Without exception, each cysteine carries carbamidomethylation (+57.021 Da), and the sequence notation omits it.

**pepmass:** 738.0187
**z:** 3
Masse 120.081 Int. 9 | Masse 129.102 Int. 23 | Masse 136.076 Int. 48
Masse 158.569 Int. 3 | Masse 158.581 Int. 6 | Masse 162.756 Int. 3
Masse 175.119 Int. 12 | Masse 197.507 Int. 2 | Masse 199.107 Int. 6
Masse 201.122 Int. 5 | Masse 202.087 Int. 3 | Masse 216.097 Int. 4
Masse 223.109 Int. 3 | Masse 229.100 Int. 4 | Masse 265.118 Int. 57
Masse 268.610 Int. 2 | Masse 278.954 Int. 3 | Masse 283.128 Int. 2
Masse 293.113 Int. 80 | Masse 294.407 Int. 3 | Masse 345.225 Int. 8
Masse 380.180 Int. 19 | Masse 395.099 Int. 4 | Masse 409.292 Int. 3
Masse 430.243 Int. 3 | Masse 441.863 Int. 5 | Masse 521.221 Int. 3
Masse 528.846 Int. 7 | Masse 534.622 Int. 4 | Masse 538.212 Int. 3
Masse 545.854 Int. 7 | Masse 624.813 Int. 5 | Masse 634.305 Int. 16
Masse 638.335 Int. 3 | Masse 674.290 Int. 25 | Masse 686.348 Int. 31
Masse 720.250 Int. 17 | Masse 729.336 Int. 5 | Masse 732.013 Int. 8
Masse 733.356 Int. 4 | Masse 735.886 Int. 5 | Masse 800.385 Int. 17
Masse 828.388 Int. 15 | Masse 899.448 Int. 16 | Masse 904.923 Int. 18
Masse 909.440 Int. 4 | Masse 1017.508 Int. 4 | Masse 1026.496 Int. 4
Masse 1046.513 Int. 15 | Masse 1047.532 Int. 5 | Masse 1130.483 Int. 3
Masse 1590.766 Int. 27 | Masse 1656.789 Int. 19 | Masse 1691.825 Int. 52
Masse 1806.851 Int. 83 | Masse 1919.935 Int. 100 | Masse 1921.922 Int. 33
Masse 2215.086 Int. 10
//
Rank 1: YEIDTGEETKFVNPEDVAR
Assignment confidence: high, 99%
Elemental formula: C96H146N24O36 | Monoisotopic mass: 2211.0332 Da | Share of listed intensity explained: 64% | Backbone bonds with an ion: 11 of 18 | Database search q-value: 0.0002 | Taxon: Homo sapiens | Stretches of unproven order: Y1-E2, G6-E8, T9-K10, P14-D16, V17-A18
Interpreted peaks: y1 175.12, y3 345.23, y6 686.35, y7 800.39, y8 899.45, y9 1046.51, y11 2+ 638.34, y14 1590.77, y15 1691.83, y16 1806.85, y17 1919.94, b2 293.11, b4 521.22, a2 265.12, precursor-H2O 3+ 732.01, imm F 120.08, imm Y 136.08

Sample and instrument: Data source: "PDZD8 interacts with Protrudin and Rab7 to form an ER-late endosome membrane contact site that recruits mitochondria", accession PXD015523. Taxon: Homo sapiens. The proteins had been digested by trypsin. Instrument used: Q Exactive Plus. Processing: isotope clusters collapsed and converted to charge 1; other peaks left as measured.